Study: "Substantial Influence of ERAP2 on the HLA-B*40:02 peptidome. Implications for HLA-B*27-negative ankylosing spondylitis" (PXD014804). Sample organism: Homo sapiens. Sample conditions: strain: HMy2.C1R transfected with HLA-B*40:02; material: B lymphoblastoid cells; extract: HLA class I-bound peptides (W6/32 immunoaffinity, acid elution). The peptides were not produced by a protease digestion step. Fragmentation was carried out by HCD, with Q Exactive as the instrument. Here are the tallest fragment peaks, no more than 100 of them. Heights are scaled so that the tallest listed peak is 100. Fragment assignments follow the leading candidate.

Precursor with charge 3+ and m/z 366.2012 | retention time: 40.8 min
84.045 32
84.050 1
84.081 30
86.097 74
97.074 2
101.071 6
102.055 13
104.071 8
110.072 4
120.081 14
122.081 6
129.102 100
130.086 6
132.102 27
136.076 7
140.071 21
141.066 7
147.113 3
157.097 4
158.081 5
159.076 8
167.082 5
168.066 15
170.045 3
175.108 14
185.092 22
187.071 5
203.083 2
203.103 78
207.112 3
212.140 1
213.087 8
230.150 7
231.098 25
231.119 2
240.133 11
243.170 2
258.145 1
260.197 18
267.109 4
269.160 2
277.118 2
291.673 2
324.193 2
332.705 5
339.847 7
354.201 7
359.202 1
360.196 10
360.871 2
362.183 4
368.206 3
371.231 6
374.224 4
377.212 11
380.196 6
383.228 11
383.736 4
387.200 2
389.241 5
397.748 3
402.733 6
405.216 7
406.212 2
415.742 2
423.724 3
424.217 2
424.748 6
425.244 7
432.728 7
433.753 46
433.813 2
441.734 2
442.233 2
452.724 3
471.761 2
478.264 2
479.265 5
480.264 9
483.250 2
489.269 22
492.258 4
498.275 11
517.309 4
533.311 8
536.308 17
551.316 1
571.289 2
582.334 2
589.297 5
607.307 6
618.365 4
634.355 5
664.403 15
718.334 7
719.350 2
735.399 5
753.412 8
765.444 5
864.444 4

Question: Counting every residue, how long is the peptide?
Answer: Residues: 9.

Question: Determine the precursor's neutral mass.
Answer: Computed: 1095.582 Da. Method: (m/z − 1.00728) × 3.

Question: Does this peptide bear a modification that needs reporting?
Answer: No modifications to list.

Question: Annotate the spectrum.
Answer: 132.10: y1 | 260.20: y2 | 389.24: y3 | 536.31: y4 | 664.40: y5 | 332.71: y5++ | 765.44: y6 | 383.23: y6++ | 433.75: y7++ | 498.28: y8++ | 231.10: b2 | 483.25: b8++ | 243.17: y2-NH3 | 371.23: y3-H2O | 324.19: y5-NH3++ | 374.22: y6-H2O++ | 424.75: y7-H2O++ | 425.24: y7-NH3++ | 489.27: y8-H2O++ | 213.09: b2-H2O | 203.10: a2 | 360.20: prec-H2O+++ | 212.14: TK-H2O internal | 230.15: TK internal | 240.13: EK-H2O internal | 258.15: EK internal | 277.12: FE internal | 387.20: KFE-H2O internal | 405.22: KFE internal | 478.26: TTKF internal | 533.31: KFEK internal | 84.05: immonium E-H2O | 84.08: immonium K-NH3 | 86.10: immonium L/I | 102.06: immonium E | 120.08: immonium F

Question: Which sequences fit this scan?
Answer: TETTKFEKL
Estimated confidence: 0.99

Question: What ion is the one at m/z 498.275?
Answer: Peak at m/z 498.275, assigned y8++: the last 8 residues (ETTKFEKL), charge 2+.